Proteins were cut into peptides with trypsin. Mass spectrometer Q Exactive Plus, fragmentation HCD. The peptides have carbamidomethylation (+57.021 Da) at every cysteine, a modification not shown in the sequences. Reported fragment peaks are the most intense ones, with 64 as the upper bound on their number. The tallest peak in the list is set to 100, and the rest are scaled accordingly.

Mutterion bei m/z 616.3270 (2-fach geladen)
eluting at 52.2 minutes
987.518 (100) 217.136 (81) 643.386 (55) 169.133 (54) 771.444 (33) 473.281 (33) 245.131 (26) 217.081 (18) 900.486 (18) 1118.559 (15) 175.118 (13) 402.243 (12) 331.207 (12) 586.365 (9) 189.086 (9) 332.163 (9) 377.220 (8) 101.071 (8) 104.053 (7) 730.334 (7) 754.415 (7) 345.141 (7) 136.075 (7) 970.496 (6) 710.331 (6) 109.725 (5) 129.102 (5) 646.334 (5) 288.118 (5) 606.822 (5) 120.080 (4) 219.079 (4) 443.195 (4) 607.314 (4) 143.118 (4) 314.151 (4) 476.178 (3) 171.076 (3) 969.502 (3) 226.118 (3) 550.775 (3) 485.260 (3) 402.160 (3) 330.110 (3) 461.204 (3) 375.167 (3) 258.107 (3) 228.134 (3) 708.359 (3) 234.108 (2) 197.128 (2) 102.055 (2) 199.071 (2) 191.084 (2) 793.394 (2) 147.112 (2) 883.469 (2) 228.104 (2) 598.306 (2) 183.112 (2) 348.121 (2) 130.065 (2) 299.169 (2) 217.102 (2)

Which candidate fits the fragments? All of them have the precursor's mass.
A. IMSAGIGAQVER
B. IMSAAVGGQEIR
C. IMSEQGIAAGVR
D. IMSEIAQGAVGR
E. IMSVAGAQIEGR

The peptide is IMSEQGIAAGVR (C).

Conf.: 99%
What each peak is: {"101.07": "imm Q", "102.06": "imm E", "104.05": "imm M", "175.12": "y1", "189.09": "int(SE-CO)", "191.08": "int(MS-CO)", "199.07": "int(SE-H2O)", "217.08": "int(SE)", "217.14": "a2", "219.08": "int(MS)", "228.13": "int(AGV)", "245.13": "b2", "258.11": "int(EQ)", "299.17": "int(QGI)", "314.15": "b3-H2O", "330.11": "int(MSE-H2O)", "331.21": "y3", "332.16": "b3", "345.14": "int(SEQ)", "348.12": "int(MSE)", "402.16": "int(SEQG)", "402.24": "y4", "443.20": "b4-H2O", "461.20": "b4", "473.28": "y5", "476.18": "int(MSEQ)", "485.26": "y10-H2O++", "550.78": "y11-H2O++", "586.37": "y6", "607.31": "parent-H2O++", "643.39": "y7", "754.42": "y8-NH3", "771.44": "y8", "900.49": "y9", "969.50": "y10-H2O", "970.50": "y10-NH3", "987.52": "y10", "1118.56": "y11"}